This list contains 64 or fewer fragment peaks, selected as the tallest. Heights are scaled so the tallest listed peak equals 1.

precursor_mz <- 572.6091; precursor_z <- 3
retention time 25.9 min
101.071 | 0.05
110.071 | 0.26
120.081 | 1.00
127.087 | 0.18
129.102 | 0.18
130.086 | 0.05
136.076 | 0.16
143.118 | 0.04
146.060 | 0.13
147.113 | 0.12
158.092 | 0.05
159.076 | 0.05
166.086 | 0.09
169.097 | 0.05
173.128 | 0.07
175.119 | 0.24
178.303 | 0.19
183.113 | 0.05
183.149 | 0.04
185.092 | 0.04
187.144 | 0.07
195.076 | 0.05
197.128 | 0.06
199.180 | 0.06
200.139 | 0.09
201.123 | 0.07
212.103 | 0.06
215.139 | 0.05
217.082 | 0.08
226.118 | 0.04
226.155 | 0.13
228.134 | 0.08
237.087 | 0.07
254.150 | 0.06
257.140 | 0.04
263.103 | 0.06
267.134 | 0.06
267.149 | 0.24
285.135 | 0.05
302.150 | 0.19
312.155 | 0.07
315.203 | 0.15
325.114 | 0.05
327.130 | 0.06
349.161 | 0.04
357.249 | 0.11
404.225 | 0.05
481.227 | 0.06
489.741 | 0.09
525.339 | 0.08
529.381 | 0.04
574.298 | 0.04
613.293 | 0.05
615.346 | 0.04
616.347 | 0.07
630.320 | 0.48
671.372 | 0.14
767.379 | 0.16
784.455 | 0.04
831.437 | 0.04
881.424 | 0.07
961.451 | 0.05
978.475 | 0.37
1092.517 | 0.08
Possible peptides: {"FFDTLNPNHPEQTR": "99%"}
Modified residues: none
Formula: C76H110N22O24
Theoretical neutral mass: 1714.8063 Da
Error: -0.5 ppm
Share of listed intensity explained: 56%
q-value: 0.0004
Protein: Uncharacterized protein (O3P69_009249, A0AAW0TAF8)
Species: Scylla paramamosain
Order not fixed by the main ion series: F1-L5, Q12-T13
Annotated peaks:
101.071 | 0.05 imm(Q)
110.071 | 0.26 imm(H)
120.081 | 1.00 imm(F)
127.087 | 0.18 ?
129.102 | 0.18 ?
130.086 | 0.05 ?
136.076 | 0.16 ?
143.118 | 0.04 ?
146.060 | 0.13 ?
147.113 | 0.12 ?
158.092 | 0.05 y1-NH3
159.076 | 0.05 ?
166.086 | 0.09 ?
169.097 | 0.05 ?
173.128 | 0.07 ?
175.119 | 0.24 y1
178.303 | 0.19 ?
183.113 | 0.05 ?
183.149 | 0.04 ?
185.092 | 0.04 ?
187.144 | 0.07 internal TL-CO
195.076 | 0.05 ?
197.128 | 0.06 internal TL-H2O
199.180 | 0.06 ?
200.139 | 0.09 internal LN-CO
201.123 | 0.07 ?
212.103 | 0.06 internal NP
215.139 | 0.05 internal TL
217.082 | 0.08 internal DT
226.118 | 0.04 ?
226.155 | 0.13 ?
228.134 | 0.08 internal LN
237.087 | 0.07 ?
254.150 | 0.06 ?
257.140 | 0.04 ?
263.103 | 0.06 internal FD
267.134 | 0.06 y4 2+
267.149 | 0.24 a2
285.135 | 0.05 ?
302.150 | 0.19 ?
312.155 | 0.07 ?
315.203 | 0.15 ?
325.114 | 0.05 ?
327.130 | 0.06 ?
349.161 | 0.04 internal PNH
357.249 | 0.11 ?
404.225 | 0.05 y3
481.227 | 0.06 y8-NH3 2+
489.741 | 0.09 y8 2+
525.339 | 0.08 ?
529.381 | 0.04 ?
574.298 | 0.04 ?
613.293 | 0.05 y5-NH3
615.346 | 0.04 ?
616.347 | 0.07 ?
630.320 | 0.48 y5
671.372 | 0.14 ?
767.379 | 0.16 y6
784.455 | 0.04 ?
831.437 | 0.04 ?
881.424 | 0.07 y7
961.451 | 0.05 y8-NH3
978.475 | 0.37 y8
1092.517 | 0.08 y9

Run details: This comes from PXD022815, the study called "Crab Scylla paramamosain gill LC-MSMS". Taxon: Scylla paramamosain. The digest was prepared with trypsin. MS/MS on Orbitrap Fusion Lumos, fragmentation by HCD.